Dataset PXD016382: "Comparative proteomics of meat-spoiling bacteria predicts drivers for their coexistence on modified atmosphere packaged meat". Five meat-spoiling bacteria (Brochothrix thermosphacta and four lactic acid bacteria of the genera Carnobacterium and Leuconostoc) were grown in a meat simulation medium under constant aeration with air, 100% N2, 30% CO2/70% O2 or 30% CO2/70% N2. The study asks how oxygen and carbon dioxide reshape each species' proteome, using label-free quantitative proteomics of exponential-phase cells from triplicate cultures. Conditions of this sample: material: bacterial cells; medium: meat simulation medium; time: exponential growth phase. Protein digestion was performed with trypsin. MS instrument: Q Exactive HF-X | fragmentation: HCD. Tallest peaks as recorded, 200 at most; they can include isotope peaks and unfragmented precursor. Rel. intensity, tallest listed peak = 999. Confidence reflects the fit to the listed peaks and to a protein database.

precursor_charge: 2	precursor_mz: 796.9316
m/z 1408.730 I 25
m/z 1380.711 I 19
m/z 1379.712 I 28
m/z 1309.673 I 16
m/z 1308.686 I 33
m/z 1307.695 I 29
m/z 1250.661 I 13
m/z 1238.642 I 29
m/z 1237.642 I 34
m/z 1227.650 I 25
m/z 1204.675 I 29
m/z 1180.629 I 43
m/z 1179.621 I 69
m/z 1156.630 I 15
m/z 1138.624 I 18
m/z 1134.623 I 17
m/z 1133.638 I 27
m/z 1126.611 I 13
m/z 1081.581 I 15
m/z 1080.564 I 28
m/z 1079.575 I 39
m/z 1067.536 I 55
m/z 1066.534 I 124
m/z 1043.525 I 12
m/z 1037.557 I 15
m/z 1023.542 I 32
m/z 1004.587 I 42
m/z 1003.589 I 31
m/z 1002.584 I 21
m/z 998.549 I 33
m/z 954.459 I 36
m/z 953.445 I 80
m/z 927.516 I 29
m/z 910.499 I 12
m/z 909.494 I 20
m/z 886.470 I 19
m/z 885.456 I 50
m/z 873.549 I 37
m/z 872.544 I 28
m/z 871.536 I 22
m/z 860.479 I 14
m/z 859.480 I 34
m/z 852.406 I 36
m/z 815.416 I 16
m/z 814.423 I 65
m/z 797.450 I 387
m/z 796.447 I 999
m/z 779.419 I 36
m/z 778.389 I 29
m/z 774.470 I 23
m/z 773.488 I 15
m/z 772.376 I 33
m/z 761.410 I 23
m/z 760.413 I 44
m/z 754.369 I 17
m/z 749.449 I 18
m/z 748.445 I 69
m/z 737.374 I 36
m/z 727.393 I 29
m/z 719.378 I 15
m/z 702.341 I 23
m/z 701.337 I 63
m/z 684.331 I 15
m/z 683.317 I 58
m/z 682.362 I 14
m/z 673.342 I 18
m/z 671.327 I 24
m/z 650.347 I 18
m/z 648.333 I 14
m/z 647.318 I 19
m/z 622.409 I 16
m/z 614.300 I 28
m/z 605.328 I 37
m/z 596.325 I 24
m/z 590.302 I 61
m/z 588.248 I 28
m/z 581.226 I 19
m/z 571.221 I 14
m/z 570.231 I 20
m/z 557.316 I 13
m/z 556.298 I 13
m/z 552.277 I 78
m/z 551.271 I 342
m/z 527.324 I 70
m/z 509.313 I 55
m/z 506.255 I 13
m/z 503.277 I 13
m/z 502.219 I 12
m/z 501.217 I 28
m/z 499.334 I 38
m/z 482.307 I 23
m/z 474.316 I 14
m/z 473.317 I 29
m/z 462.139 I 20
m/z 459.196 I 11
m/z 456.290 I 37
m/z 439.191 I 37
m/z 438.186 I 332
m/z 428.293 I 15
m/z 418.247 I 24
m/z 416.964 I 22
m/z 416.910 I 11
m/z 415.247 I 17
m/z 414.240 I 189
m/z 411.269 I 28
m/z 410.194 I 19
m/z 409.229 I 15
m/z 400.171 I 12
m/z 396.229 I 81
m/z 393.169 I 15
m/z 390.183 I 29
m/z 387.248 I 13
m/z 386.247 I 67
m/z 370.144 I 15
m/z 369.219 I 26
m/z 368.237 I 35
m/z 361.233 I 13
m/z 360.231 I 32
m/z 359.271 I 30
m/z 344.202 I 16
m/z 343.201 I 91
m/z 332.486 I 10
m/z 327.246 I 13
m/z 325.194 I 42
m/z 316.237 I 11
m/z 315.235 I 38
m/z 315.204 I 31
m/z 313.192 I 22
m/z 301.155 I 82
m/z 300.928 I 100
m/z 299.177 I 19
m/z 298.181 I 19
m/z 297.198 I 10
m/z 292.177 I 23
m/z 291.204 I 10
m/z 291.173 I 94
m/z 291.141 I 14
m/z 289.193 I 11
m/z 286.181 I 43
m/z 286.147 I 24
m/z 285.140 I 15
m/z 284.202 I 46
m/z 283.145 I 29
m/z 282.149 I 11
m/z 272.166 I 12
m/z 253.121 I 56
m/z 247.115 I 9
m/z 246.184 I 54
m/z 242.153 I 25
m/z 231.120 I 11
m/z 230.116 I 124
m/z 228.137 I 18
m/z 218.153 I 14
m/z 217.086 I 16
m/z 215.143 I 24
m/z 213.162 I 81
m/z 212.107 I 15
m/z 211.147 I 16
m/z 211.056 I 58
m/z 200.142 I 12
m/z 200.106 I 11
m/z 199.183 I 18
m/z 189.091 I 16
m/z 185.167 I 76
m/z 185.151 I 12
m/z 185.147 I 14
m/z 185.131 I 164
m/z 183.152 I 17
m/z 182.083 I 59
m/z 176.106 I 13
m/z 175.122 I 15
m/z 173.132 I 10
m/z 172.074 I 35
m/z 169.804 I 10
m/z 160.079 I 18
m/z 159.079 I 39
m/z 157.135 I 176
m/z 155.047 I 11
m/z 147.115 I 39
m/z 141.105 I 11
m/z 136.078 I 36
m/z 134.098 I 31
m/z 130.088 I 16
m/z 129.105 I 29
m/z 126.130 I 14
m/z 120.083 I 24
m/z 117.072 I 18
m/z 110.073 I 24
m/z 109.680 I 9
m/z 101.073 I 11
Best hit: ALTGAIITDFHSIAY
Estimated confidence: 99%
Could also be: n/a
Modifications: none; Elemental formula: C74H113N17O22; Error: +15.1 ppm; Intensity explained: 27%; Bond coverage: 12 of 14; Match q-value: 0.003; Observed mass: 1591.849 Da; Cleavage: one end was not made by the enzyme
Peak annotations:
ion	m/z
y(1) +Y	182.083
y(2) +A	253.121
y(5) +HSI	590.302
y(6) +F	737.374
y(7) +D	852.406
y(8) +T	953.445
y(9) +I	1066.534
y(10) +I	1179.621
y(11) +A	1250.661
y(13) +TG	1408.730
b(2) +AL	185.131
b(3) +T	286.181
b(4) +G	343.201
b(5) +A	414.240
b(6) +I	527.324
b(12)	1227.650
b(4)-H2O	325.194
b(5)-H2O	396.229
b(6)-H2O	509.313
b(12)-H2O^2+	605.328
a(2)	157.135
a(4)	315.204
a(5)	386.247
a(6)	499.334
internal TGA-H2O	212.107
internal TGA	230.116
internal GAI	242.153
internal LTG	272.166
internal TDFH	501.217
immonium H	110.073
immonium F	120.083
immonium Y	136.078
internal TGA 13C	231.120
b(4) 13C	344.202
a(5) 13C	387.248
b(5) 13C	415.247
internal TDFH 13C	502.219
y(9) 13C	1067.536
y(10) 13C	1180.629